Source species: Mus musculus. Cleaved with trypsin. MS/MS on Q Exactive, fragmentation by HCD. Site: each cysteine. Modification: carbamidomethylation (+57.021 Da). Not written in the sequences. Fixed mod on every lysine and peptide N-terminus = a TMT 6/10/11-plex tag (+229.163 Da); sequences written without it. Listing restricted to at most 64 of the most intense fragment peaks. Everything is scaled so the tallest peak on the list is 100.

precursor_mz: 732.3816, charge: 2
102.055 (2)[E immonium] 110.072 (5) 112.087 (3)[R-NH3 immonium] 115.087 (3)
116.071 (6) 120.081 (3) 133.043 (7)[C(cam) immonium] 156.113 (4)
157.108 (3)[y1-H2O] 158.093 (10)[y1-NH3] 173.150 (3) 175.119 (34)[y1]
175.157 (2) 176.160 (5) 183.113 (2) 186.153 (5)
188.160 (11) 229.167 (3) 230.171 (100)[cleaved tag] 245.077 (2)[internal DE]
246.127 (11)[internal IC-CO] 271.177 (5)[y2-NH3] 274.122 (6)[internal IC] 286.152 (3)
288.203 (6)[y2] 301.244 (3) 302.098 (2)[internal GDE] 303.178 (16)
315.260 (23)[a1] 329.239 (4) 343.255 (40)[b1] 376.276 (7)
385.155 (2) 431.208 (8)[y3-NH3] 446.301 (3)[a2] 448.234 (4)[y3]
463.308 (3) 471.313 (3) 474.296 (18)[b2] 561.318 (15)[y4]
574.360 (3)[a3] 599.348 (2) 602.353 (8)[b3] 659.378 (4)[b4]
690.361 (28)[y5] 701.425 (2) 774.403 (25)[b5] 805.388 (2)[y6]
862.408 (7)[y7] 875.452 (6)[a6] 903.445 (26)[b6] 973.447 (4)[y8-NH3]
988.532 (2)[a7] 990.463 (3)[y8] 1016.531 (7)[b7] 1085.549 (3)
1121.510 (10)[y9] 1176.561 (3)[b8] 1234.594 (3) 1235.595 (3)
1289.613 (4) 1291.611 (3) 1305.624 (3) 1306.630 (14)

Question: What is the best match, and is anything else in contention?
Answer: LMQGDEICLR, 99%

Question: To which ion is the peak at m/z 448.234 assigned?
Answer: Assignment for m/z 448.234: y3, i.e. the last 3 residues (CLR), charge 1+.

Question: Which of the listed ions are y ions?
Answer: y1, y2, y3, y4, y5, y6, y7, y8 and y9.

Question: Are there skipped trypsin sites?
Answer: It has none.